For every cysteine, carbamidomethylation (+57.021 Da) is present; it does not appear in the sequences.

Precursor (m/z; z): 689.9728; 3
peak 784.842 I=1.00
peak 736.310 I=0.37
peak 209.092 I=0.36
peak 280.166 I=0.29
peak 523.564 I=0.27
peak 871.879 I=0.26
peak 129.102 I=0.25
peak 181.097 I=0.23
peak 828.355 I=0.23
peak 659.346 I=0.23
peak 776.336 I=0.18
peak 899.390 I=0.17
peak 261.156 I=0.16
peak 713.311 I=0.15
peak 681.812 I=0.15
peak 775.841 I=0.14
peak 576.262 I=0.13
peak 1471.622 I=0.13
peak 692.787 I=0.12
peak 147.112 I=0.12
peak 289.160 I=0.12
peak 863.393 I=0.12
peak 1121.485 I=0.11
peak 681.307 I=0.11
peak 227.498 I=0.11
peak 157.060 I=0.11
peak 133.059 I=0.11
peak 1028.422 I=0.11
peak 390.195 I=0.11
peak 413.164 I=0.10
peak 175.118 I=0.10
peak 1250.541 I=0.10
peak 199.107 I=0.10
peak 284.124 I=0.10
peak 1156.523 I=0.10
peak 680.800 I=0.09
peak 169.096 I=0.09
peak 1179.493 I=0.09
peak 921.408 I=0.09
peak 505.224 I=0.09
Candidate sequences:
1. EPVSSPGEEKEGEHADENK	confident, 99%
Mods: none | Calculated monoisotopic mass: 2066.9029 Da | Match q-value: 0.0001 | Taxon: Bos taurus | Stretches of unproven order: E1-P2, G7-E9, G12-E13
Fragment ions: 784.842 y14^2, 736.310 y13^2, 209.092 b2-18, 871.879 y16^2, 129.102 y1-18, 828.355 y15^2, 776.336 y14-17^2, 899.390 y8, 261.156 y2, 713.311 y6, 775.841 y14-18^2, 576.262 y5, 1471.622 y13, 147.112 y1, 1028.422 y9, 390.195 y3, 413.164 y7-17^2, 199.107 a2, 284.124 int(PGE), 1156.523 y10, 921.408 y17^2, 505.224 y4

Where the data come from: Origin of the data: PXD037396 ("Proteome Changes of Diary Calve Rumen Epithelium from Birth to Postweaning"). Origin (species): Bos taurus. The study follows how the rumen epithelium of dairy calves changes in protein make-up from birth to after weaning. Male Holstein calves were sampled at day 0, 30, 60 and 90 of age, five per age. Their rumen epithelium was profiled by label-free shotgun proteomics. Experimental condition: strain: Holstein; material: rumen epithelium. The proteins were cleaved with trypsin. Instrument used: Q Exactive HF. Fragmentation used: HCD.